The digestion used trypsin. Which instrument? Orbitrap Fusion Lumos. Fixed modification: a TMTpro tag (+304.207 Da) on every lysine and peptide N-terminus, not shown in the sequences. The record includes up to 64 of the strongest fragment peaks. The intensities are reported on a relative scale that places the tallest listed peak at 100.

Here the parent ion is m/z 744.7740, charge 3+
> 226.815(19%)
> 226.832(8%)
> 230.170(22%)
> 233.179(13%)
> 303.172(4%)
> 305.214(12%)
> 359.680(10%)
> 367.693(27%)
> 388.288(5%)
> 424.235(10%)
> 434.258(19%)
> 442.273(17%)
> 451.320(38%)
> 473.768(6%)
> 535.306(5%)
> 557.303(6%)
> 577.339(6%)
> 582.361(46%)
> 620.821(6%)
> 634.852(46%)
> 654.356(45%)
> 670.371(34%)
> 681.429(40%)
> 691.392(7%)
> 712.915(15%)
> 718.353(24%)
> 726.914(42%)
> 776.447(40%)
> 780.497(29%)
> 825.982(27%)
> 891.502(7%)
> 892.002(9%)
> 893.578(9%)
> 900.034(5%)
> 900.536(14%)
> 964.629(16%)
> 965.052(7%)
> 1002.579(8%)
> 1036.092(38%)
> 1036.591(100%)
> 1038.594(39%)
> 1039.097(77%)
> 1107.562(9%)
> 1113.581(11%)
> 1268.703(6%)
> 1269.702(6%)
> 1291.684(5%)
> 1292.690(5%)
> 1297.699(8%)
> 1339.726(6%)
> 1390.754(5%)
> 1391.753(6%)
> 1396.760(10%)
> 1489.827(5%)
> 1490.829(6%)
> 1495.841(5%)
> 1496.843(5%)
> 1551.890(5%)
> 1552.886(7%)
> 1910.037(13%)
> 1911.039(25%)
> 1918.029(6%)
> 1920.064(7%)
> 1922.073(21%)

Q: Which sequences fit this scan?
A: ETGEKDALVVMK 0.99

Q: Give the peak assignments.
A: 451.320 = y1 | 582.361 = y2 | 681.429 = y3 | 780.497 = y4 | 893.578 = y5 | 900.034 = y11^2 | 434.258 = b1 | 535.306 = b2 | 577.339 = b5^2 | 1268.703 = b6 | 634.852 = b6^2 | 1339.726 = b7 | 670.371 = b7^2 | 726.914 = b8^2 | 1551.890 = b9 | 776.447 = b9^2 | 825.982 = b10^2 | 891.502 = b11^2 | 305.214 = cleaved tag | 892.002 = b11^2 M+1 | 1269.702 = b6 M+1 | 1552.886 = b9 M+1